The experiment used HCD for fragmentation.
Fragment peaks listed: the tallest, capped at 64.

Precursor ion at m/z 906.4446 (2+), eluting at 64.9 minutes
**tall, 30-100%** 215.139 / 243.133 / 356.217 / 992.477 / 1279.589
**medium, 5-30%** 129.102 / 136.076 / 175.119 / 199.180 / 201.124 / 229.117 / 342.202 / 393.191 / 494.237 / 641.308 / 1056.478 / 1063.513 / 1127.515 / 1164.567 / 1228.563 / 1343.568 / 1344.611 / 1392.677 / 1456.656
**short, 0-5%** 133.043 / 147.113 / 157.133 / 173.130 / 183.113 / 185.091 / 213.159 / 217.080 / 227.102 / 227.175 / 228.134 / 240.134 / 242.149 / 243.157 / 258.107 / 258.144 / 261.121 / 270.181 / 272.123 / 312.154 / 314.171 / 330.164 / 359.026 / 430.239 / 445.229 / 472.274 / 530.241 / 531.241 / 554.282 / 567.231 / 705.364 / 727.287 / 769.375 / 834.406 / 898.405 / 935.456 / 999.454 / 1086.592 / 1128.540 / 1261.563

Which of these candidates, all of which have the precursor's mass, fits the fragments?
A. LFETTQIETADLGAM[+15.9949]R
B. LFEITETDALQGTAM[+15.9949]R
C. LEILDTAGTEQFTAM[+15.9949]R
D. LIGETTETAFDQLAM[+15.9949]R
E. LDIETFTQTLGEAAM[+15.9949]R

Which one? C, LEILDTAGTEQFTAM[+15.9949]R.

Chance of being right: 99%
Labelled peaks: 175.119 y1, 199.180 internal-IL-CO, 201.124 internal-LD-CO, 215.139 a2, 217.080 internal-DT, 227.175 internal-IL, 229.117 internal-LD, 243.133 b2, 258.107 internal-EQ, 312.154 internal-LDT-H2O, 330.164 internal-LDT, 342.202 internal-ILD, 356.217 b3, 393.191 y3, 430.239 y4-CH4SO, 494.237 y4, 641.308 y5, 705.364 y6-CH4SO, 769.375 y6, 834.406 y7-CH4SO, 898.405 y7, 935.456 y8-CH4SO, 992.477 y9-CH4SO, 999.454 y8, 1056.478 y9, 1063.513 y10-CH4SO, 1127.515 y10, 1164.567 y11-CH4SO, 1228.563 y11, 1279.589 y12-CH4SO, 1343.568 y12, 1392.677 y13-CH4SO, 1456.656 y13